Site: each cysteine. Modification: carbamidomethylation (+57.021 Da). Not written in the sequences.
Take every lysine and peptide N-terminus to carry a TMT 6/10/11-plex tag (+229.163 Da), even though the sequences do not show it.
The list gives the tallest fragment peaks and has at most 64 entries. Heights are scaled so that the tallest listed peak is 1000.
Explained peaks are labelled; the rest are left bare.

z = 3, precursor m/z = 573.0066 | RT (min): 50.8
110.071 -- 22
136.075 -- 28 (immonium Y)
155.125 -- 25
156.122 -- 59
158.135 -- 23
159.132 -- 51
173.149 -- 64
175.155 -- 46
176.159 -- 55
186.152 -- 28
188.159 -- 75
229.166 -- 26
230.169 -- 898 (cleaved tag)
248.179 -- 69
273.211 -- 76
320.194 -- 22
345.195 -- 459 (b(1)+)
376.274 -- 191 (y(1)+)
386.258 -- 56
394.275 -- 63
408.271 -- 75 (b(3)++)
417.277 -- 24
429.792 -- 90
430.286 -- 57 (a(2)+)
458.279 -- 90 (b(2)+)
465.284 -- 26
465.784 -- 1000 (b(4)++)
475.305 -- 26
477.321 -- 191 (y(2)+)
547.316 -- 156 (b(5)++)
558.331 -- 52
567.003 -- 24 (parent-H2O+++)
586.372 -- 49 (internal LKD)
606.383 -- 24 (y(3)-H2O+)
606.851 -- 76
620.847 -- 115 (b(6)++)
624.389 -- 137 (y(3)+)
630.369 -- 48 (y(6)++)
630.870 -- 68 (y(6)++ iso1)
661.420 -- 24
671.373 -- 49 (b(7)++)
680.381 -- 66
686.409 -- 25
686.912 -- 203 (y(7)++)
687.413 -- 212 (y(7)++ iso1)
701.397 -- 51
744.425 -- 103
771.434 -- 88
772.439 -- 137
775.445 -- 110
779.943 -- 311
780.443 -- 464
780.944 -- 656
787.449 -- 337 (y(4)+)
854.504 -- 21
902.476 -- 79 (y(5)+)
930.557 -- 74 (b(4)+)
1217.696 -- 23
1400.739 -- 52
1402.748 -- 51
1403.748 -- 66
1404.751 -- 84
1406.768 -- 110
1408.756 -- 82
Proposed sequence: DLKDYFTK
Match probability: 0.99
Alternatives: none found
Precursor error: -5.1 ppm | Bonds covered: 7 of 7 | Protein: Heterogeneous nuclear ribonucleoprotein A/B (Hnrnpab, Q99020) | Position in protein: 90-97 | Organism: Mus musculus | Observed mass: 1715.998 Da | Order taken from the database: none

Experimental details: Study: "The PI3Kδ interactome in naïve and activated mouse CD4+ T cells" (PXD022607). The analysed material came from Mus musculus. Sample conditions: material: CD4+ T cell blasts; extract: streptavidin affinity purification; mixed: p110δ-AviTag vs control pull-down, unstimulated vs TCR-stimulated. Digestion protease: trypsin. The peptide ions were fragmented by HCD; the mass spectrometer was Q Exactive Plus.